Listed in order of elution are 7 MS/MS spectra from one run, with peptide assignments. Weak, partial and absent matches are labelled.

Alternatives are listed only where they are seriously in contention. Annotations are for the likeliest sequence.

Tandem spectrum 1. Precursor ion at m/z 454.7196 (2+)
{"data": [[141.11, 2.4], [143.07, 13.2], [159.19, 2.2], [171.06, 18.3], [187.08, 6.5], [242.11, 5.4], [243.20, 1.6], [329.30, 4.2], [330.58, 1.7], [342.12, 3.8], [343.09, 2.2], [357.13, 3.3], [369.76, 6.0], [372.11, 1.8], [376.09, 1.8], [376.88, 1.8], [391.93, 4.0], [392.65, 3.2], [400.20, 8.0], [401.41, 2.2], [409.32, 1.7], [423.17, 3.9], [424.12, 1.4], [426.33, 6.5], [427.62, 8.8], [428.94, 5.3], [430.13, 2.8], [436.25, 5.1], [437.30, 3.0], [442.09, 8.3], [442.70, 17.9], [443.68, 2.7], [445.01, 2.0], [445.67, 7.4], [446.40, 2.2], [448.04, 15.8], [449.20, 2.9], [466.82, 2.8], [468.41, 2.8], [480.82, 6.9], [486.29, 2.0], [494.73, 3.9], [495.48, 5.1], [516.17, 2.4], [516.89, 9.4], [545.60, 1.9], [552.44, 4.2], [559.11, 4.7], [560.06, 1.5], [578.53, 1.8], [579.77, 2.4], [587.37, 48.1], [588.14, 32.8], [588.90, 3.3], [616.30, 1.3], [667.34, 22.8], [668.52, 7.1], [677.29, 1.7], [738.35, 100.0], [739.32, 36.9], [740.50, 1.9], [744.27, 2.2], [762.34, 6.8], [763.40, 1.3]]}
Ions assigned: y3 423.17 | y5 667.34 | y6 738.35 | b2 171.06 | b3 242.11 | b4 357.13 | b5 486.29 | b7 762.34 | b7-H2O 744.27 | a2 143.07 | y3 iso1 424.12 | y5 iso1 668.52 | y6 iso1 739.32 | b7 iso1 763.40
Proposed peptides:
1. GLADEFEK, 0.90
Precursor mass error: -4.5 ppm

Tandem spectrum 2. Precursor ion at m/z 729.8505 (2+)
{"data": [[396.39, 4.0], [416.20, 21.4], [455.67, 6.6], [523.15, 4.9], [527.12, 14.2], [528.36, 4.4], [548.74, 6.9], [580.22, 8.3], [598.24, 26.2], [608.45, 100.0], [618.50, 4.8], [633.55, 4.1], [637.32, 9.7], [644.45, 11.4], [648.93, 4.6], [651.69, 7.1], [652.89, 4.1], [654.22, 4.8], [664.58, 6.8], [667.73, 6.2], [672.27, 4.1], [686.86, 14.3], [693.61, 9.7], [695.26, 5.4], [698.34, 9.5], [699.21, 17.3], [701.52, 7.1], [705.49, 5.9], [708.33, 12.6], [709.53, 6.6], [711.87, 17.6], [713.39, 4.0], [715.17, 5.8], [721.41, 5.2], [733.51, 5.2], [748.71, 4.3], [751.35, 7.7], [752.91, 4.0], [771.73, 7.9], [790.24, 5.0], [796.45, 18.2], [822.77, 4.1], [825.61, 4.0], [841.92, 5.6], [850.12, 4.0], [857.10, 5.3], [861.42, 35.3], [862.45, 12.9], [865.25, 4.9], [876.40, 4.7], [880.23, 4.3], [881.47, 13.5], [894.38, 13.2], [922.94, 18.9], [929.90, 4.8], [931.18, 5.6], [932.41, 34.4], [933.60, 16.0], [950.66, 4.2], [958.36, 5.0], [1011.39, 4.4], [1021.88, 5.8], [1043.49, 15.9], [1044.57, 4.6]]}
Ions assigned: -
Proposed peptides: no confident match

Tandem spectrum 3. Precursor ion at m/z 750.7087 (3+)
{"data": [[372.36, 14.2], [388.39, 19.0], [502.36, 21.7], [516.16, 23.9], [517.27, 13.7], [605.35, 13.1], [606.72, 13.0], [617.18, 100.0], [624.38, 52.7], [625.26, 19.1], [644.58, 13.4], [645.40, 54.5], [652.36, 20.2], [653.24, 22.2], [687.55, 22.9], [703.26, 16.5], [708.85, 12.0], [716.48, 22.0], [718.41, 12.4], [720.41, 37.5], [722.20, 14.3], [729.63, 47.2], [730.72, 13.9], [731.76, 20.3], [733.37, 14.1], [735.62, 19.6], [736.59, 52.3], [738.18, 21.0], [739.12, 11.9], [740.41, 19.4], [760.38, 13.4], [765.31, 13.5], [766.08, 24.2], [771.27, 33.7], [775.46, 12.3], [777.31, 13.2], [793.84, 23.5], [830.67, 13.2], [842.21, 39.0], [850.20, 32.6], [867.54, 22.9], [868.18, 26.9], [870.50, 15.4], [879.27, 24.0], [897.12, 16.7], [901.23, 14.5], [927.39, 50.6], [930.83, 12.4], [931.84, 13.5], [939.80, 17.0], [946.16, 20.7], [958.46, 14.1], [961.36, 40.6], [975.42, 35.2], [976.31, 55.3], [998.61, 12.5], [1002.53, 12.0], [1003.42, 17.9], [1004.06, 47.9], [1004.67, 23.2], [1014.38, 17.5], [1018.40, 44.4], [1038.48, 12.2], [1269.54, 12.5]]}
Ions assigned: -
Proposed peptides: not identified

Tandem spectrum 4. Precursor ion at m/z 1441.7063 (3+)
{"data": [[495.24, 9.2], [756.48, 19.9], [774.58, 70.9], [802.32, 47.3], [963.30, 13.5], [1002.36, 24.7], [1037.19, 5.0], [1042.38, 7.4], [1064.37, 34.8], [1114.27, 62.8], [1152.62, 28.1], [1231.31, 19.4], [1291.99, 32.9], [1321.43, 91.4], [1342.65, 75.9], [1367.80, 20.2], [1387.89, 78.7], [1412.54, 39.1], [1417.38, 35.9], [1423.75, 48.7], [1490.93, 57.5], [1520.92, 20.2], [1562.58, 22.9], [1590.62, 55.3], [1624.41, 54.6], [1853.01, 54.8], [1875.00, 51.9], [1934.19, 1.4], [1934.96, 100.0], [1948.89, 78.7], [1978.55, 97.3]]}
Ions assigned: -
Proposed peptides: no peptide assigned

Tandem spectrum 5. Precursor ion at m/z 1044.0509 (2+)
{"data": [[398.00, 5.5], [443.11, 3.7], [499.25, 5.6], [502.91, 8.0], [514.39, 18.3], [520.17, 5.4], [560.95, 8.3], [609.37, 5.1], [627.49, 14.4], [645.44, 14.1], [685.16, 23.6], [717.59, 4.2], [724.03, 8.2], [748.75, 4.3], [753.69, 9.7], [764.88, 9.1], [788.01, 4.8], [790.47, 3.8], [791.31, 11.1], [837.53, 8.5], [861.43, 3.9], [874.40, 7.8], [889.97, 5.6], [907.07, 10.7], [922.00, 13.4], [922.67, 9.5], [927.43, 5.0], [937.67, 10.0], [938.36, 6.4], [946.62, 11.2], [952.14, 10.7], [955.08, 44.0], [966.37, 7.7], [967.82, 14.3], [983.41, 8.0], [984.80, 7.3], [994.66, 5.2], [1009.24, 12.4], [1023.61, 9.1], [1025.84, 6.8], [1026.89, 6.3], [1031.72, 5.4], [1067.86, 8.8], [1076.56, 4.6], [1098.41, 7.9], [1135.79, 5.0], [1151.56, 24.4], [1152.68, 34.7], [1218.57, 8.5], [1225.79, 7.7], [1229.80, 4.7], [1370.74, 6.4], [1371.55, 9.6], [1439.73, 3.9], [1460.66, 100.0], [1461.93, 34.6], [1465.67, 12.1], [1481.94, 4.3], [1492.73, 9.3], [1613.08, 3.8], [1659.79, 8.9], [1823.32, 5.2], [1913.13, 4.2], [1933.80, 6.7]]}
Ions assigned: y7 791.31 | y8 922.67 | y11 1151.56 | y14 1460.66 | b4 443.11 | b5 514.39 | b6 627.49 | b8 837.53 | b10 1023.61 | b19 1913.13 | b6-H2O 609.37 | b11-H2O 1076.56
Proposed peptides:
1. SIELAIPLVSAAMDTVTEAR, 0.85
2. anything else, 0.15
Precursor mass error: -5.2 ppm

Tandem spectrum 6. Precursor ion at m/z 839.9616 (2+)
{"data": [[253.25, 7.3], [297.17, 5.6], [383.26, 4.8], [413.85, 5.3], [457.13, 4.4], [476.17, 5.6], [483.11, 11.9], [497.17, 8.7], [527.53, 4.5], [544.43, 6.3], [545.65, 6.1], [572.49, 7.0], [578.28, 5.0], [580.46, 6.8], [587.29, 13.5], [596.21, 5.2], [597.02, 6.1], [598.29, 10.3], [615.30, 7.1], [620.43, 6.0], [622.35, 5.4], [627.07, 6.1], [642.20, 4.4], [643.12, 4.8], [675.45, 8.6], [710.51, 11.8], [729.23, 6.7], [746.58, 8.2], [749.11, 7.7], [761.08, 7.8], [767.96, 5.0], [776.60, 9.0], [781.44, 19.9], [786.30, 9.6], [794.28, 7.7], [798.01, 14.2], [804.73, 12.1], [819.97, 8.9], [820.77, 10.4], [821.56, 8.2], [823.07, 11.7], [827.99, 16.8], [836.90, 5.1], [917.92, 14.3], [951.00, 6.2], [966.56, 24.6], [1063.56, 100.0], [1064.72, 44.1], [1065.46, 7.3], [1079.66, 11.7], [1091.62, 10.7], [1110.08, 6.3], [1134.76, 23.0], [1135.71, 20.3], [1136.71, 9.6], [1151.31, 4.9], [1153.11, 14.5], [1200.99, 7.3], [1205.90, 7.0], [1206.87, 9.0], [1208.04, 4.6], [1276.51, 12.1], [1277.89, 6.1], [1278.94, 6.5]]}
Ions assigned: -
Proposed peptides: no peptide assigned

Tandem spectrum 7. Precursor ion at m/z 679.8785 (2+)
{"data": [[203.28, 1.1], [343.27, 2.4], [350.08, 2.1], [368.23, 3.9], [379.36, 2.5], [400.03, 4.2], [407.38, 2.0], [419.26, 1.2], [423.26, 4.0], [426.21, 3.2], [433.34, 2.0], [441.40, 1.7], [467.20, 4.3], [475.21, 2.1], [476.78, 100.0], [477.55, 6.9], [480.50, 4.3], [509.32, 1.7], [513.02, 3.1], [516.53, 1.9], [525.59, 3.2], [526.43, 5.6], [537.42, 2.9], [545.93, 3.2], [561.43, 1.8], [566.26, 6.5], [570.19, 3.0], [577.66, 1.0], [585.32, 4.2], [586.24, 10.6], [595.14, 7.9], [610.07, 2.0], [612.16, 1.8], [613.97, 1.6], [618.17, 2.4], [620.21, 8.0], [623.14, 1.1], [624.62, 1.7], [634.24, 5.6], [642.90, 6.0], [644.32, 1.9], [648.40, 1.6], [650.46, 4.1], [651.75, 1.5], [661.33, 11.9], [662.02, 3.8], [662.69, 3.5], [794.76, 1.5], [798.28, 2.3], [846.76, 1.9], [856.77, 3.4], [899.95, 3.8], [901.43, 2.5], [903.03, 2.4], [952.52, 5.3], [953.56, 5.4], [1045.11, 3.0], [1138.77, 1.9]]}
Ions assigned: -
Proposed peptides: unknown

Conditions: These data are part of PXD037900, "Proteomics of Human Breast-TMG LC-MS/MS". Triton X-100 decellularization, freeze-drying; urea/ProteaseMAX solubilization, DTT/chloroacetamide, trypsin/LysC digestion, C18 SPE cleanup; nanoLC (PepMap C18) on LTQ-Orbitrap Elite, data-dependent MS/MS. Recorded for this sample: organism: Homo sapiens; material: decellularized breast tissue extracellular matrix; method: nanoLC-MS/MS, LTQ-Orbitrap Elite. Digestion of the proteins employed trypsin. Fragmentation by CID. Fragment tolerance: 0.5 m/z.